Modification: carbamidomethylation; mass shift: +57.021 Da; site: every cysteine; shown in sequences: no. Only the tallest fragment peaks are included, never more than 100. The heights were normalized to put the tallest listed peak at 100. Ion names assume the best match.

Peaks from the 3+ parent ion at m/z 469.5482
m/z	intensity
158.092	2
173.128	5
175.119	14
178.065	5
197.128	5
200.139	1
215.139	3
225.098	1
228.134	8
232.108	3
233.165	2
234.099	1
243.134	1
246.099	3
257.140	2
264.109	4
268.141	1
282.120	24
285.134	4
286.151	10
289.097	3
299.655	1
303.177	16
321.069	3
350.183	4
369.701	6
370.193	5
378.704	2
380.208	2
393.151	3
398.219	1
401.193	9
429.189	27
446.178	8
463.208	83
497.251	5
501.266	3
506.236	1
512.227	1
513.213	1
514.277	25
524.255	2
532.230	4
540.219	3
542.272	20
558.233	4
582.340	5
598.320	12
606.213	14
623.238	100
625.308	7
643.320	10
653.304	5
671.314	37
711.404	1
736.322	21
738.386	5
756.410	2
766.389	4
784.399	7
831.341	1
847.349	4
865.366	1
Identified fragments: 623.238 (y4), 463.208 (y3), 671.314 (b6), 429.189 (b4), 514.277 (a5), 282.120 (b3), 736.322 (y5), 542.272 (b5), 303.177 (y2), 175.119 (y1), 606.213 (y4-NH3), 286.151 (y2-NH3), 643.320 (a6), 401.193 (a4), 446.178 (y3-NH3), 784.399 (b7), 653.304 (b6-H2O), 766.389 (b7-H2O), 264.109 (b3-H2O), 847.349 (y6-H2O), 285.134 (internal-HF), 289.097 (internal-CQ), 321.069 (internal-CC), 232.108 (y3 2+), 215.139 (internal-IE-CO), 257.140 (internal-HF-CO), 158.092 (y1-NH3), 243.134 (internal-IE), 398.219 (internal-HFI), 225.098 (internal-SH), 865.366 (y6)
Peptide candidates:
1. GSHFIELCCQR, probability 99%
Chemical formula: C58H91N19O18S2 | Precursor error: -0.2 ppm | Matched intensity: 81% | Cleavages seen: 8 of 10 | Protein's organism: Caenorhabditis elegans

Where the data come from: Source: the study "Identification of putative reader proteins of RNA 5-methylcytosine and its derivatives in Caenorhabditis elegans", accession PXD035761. The sample was prepared from Caenorhabditis elegans. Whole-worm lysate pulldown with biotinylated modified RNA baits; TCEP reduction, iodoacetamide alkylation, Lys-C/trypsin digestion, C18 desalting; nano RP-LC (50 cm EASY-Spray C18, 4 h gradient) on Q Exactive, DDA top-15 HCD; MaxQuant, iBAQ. The sample: material: whole worm lysate, RNA bait pulldown; time: gravid adult; medium: NGM plates with E. coli HB101. Proteins were digested with trypsin. The instrument was Q Exactive. Fragment peaks have been charge-reduced to 1+ wherever their charge could be determined.